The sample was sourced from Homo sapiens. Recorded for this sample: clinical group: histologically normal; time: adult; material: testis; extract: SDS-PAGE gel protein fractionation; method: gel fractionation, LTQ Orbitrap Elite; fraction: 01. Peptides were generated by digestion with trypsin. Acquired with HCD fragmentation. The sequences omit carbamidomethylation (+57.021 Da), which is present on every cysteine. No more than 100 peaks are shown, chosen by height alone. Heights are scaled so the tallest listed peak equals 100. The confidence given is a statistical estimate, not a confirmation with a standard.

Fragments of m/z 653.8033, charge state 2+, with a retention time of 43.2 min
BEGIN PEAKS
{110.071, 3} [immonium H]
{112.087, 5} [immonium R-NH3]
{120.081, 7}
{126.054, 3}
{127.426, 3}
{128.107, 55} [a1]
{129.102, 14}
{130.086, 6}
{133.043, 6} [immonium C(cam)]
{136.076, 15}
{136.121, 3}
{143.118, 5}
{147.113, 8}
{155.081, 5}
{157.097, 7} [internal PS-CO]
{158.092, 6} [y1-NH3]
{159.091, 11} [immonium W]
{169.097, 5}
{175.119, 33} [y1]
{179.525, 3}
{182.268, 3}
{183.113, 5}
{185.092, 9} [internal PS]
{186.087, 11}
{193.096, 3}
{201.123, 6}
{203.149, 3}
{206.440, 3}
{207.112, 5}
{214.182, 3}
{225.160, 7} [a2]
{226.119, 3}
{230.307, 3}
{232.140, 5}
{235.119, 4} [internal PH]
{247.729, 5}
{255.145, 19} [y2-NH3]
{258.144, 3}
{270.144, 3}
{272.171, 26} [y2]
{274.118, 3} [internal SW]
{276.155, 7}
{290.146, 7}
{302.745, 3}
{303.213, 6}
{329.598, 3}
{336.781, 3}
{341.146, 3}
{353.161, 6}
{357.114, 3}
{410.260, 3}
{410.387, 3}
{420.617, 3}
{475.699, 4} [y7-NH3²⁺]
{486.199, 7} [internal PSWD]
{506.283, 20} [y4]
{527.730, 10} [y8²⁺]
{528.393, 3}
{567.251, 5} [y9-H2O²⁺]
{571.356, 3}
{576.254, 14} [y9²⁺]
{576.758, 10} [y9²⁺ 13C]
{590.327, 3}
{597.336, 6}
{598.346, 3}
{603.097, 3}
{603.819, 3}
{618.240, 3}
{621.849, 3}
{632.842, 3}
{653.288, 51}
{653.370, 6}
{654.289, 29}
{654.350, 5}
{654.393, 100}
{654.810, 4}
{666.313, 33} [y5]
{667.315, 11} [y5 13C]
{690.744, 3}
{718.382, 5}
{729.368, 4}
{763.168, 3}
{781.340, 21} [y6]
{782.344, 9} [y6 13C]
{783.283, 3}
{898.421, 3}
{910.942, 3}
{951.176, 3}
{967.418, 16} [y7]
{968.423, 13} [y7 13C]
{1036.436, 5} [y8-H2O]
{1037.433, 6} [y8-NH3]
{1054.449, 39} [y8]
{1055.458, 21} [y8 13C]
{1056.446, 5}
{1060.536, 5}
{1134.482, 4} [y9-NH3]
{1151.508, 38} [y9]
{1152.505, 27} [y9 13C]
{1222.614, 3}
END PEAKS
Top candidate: [Acetyl]-LPSWDCPHPR
Est. probability: 99%
Modified residues: acetylation on the N-terminus; Calculated monoisotopic mass: 1305.5924 Da; Precursor error: -0.3 ppm; Explained intensity: 52%; Protein: CCN family member 5 (CCN5, O76076); Residues: 140-149; Measured neutral mass: 1305.592 Da; Order not shown by the fragments: P7-H8